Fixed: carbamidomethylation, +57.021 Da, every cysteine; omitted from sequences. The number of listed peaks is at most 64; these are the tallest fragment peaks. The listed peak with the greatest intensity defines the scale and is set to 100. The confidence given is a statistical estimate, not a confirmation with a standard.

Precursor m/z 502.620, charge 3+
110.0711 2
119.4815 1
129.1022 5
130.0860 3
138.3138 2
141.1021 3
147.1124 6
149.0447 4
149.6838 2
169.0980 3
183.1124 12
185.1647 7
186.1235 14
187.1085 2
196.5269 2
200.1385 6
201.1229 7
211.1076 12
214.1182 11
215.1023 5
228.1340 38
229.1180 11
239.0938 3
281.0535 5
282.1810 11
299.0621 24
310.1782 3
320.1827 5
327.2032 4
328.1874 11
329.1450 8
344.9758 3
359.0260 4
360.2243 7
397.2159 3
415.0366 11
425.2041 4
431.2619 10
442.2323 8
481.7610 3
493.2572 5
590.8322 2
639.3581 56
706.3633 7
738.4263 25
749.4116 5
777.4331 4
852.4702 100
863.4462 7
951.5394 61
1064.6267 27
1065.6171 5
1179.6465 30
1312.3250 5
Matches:
1. LNVDLVNVHAAGGVK - 99%
Mods: none | Matched intensity: 77% | Cleavages seen: 10 of 14 | Source protein: Orotidine 5'-phosphate decarboxylase (pyrF, P65595) | Position in protein: 78-92 | Species: Staphylococcus aureus | Observed mass: 1504.838 Da
Interpreted peaks:
852.4702	y9
951.5394	y10
639.3581	y7
228.1340	b2
1179.6465	y12
1064.6267	y11
738.4263	y8
186.1235	internal-NV-CO
211.1076	b2-NH3
214.1182	internal-NV
328.1874	internal-VDL
229.1180	internal-DL
431.2619	y5
329.1450	internal-NVD
442.2323	b4
201.1229	internal-DL-CO
360.2243	y4
147.1124	y1
200.1385	a2
320.1827	y7²⁺
129.1022	y1-H2O
215.1023	internal-VD
425.2041	b4-NH3
327.2032	b3
130.0860	y1-NH3
310.1782	b3-NH3
187.1085	internal-VD-CO
110.0711	Imm-H

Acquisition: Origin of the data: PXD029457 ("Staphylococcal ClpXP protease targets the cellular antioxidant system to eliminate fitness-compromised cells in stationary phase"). The sample was obtained from Staphylococcus aureus. Proteolysis: trypsin. Instrument used: Orbitrap Fusion Lumos.